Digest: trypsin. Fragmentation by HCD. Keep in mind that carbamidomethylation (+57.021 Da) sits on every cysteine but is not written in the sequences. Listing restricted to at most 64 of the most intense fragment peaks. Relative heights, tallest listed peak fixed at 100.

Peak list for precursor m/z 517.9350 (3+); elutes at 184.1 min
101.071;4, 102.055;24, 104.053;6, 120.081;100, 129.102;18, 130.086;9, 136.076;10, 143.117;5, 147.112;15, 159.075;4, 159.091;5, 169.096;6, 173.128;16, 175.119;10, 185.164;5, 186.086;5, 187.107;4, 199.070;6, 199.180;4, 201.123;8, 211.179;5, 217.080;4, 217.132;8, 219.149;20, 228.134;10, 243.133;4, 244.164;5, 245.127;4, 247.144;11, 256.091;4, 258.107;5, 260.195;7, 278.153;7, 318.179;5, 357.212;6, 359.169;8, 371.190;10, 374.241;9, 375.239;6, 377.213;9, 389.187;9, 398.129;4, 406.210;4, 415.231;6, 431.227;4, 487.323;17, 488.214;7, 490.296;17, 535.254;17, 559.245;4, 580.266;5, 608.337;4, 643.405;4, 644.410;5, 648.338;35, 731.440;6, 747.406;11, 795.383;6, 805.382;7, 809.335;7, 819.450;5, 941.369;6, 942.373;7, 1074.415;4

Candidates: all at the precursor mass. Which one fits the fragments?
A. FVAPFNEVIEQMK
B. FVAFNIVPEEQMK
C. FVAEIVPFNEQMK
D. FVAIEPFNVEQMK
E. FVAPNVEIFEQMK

The answer is A, FVAPFNEVIEQMK. Series b and y, matched ions: 10 for A, 6 for B, 6 for C, 6 for D and 7 for E.

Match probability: 99%
Fragment assignments:
mz,ion
120.081,F immonium
648.338,y5
102.055,E immonium
219.149,a2
129.102,y1-H2O
535.254,y4
147.112,y1
747.406,y6
247.144,b2
371.190,internal IEQ
130.086,y1-NH3
389.187,y3-NH3
359.169,internal PFN
217.132,internal PF-CO
278.153,y2
488.214,internal PFNE
805.382,b7
415.231,b4
169.096,internal AP
104.053,M immonium
318.179,b3
258.107,internal EQ
245.127,internal PF
406.210,y3
101.071,Q immonium
243.133,internal IE